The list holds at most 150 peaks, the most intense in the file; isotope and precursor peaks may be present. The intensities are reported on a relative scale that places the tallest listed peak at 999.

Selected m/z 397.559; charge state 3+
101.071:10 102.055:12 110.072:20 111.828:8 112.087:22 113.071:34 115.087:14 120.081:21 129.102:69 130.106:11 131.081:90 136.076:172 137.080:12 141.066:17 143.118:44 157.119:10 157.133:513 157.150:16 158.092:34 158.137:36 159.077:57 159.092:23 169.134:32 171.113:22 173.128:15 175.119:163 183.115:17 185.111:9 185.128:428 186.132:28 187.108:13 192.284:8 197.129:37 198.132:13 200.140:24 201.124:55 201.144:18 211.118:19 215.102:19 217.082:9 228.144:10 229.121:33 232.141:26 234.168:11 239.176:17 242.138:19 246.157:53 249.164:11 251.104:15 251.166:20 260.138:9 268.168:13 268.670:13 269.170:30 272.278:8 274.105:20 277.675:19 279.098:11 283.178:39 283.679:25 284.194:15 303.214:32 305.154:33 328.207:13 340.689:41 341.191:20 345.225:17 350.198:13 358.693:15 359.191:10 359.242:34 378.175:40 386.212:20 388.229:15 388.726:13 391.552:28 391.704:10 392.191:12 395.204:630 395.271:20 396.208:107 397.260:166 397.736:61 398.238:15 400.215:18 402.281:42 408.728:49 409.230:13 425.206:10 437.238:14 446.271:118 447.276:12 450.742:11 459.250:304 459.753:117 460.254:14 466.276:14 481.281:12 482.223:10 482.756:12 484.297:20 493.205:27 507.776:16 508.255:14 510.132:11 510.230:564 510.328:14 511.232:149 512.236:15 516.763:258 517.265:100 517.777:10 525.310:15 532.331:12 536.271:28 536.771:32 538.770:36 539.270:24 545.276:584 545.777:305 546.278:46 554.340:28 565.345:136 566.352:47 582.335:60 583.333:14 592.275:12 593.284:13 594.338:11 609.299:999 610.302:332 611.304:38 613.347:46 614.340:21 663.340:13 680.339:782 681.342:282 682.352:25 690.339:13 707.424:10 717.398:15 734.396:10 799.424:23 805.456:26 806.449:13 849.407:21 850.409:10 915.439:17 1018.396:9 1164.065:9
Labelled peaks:
mz,ion
112.087,Imm-R-NH3
131.081,a2+
136.076,Imm-Y
137.080,Imm-Y 13C
141.066,b2-H2O+
158.092,y1-NH3+
159.077,b2+
175.119,y1+
228.144,y2-H2O+
242.138,b5++
246.157,y2+
359.242,y3+
386.212,b4+
391.552,precursor-H2O+++
446.271,y4+
447.276,y4+ 13C
481.281,y8++
554.340,a6+
582.335,b6+
583.333,b6+ 13C
805.456,y7+
Possible peptides:
1. GTARPVYSLAR (0.90)
Modified residues: none | Formula: C52H87N17O15 | Calculated monoisotopic mass: 1189.6568 Da | Bonds covered: 9 of 10 | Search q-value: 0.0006 | From protein: ATP-dependent nuclease subunit B-like protein (Amuc_1562, B2ULJ6) | Observed mass: 1189.655 Da | Stretches of unproven order: G1-T2

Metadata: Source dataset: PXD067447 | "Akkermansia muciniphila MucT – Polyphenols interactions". The sample material stems from Akkermansia muciniphila ATCC BAA-835. Conditions of this sample: strain: MucT (ATCC BAA-835); material: cells; medium: basal medium; treatment: vehicle control; time: 12 h. The digest was prepared with trypsin. The mass spectrometer used was Orbitrap Exploris 480, with HCD as the fragmentation method.